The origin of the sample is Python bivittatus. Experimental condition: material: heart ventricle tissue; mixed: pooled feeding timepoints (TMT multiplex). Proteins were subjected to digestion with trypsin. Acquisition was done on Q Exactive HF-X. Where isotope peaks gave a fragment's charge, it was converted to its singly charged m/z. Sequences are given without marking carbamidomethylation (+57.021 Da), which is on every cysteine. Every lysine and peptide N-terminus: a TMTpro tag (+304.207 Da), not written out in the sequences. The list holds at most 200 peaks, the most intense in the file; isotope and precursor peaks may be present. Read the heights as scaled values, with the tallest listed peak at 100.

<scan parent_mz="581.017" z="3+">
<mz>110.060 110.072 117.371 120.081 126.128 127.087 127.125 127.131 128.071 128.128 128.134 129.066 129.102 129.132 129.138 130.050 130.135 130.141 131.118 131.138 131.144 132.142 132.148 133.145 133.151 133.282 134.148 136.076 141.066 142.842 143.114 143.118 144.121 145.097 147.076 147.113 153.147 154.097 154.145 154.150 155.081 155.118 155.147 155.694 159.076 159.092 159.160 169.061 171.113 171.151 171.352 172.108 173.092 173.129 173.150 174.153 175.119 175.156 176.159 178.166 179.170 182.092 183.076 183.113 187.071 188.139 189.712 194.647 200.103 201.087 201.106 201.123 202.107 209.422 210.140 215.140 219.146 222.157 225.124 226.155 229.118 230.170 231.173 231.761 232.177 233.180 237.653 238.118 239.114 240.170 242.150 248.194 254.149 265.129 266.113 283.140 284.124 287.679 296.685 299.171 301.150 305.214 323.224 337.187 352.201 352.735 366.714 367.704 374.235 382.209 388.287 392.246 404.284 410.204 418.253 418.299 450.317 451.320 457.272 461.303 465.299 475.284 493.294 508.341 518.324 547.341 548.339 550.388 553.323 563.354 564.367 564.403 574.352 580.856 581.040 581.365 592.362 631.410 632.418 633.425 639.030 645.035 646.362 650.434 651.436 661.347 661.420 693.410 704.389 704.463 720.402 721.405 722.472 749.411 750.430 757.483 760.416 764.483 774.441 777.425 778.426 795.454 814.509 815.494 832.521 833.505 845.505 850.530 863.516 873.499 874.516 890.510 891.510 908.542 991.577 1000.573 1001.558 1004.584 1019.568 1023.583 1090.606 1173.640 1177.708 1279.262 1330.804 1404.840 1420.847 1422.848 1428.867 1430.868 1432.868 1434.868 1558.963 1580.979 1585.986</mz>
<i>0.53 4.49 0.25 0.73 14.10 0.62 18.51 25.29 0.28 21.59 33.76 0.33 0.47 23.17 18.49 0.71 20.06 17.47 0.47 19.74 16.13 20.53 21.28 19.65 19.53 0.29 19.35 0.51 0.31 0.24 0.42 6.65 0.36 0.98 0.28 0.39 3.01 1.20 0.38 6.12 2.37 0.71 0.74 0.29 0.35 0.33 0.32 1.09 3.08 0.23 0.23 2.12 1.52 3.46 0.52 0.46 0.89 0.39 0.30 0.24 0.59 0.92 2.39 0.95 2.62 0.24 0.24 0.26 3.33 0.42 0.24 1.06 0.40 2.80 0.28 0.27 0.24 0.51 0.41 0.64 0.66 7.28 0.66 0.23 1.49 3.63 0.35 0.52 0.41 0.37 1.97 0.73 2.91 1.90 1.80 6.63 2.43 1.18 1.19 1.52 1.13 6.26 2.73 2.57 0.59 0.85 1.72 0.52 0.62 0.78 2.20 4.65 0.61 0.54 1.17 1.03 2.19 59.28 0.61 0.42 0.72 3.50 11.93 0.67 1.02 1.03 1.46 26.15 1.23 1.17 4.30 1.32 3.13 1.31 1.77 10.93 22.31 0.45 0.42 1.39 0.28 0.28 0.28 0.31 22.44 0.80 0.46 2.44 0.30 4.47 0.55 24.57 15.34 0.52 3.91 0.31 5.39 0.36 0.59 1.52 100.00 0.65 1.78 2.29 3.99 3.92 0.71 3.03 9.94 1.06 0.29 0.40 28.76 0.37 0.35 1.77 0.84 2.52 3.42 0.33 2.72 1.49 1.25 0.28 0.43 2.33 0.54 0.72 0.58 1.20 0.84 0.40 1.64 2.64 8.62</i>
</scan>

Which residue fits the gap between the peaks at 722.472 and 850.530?
Peak-to-peak difference 128.058; matches glutamine (Q), residue mass 128.059.

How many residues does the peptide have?
The peptide is 11 residues long.

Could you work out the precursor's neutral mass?
Taking the proton mass 1.00728 off the m/z and then multiplying by 3 gives 1740.029 Da.

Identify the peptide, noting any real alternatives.
1. STVEGIQATVK, almost certain

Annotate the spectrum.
{"451.320": "y(1)", "550.388": "y(2)", "651.436": "y(3)", "722.472": "y(4)", "850.530": "y(5)", "392.246": "b(1)", "493.294": "b(2)", "592.362": "b(3)", "721.405": "b(4)", "778.426": "b(5)", "891.510": "b(6)", "1019.568": "b(7)", "1090.606": "b(8)", "633.425": "y(3)-H2O", "704.463": "y(4)-H2O", "352.735": "y(4)-H2O++", "832.521": "y(5)-H2O", "833.505": "y(5)-NH3", "475.284": "b(2)-H2O", "574.352": "b(3)-H2O", "760.416": "b(5)-H2O", "873.499": "b(6)-H2O", "1001.558": "b(7)-H2O", "1173.640": "b(9)-H2O", "465.299": "a(2)", "564.367": "a(3)", "693.410": "a(4)", "750.430": "a(5)", "863.516": "a(6)", "991.577": "a(7)", "143.118": "int GI-CO", "145.097": "int AT-CO", "155.081": "int AT-H2O", "159.076": "int EG-CO", "169.061": "int EG-H2O", "171.113": "int GI", "172.108": "int QA-CO", "173.092": "int AT", "173.129": "int TV-CO", "183.113": "int TV-H2O", "187.071": "int EG", "200.103": "int QA", "201.123": "int TV", "229.118": "int VE", "242.150": "int IQ", "283.140": "int QAT-H2O", "299.171": "int GIQ", "301.150": "int QAT", "305.214": "tag ion", "126.128": "reporter", "127.125": "reporter", "127.131": "reporter", "128.128": "reporter", "128.134": "reporter", "129.132": "reporter", "129.138": "reporter", "130.135": "reporter", "130.141": "reporter", "131.138": "reporter", "131.144": "reporter", "132.142": "reporter", "132.148": "reporter", "133.145": "reporter", "133.151": "reporter", "134.148": "reporter", "144.121": "int GI-CO isotope", "201.106": "int QA isotope"}

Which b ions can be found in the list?
b1, b2, b3, b4, b5, b6, b7 and b8.

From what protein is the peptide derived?
Vinculin (VCL, A0A9F2N7E9), residues 656 to 666.

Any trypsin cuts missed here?
Zero missed sites.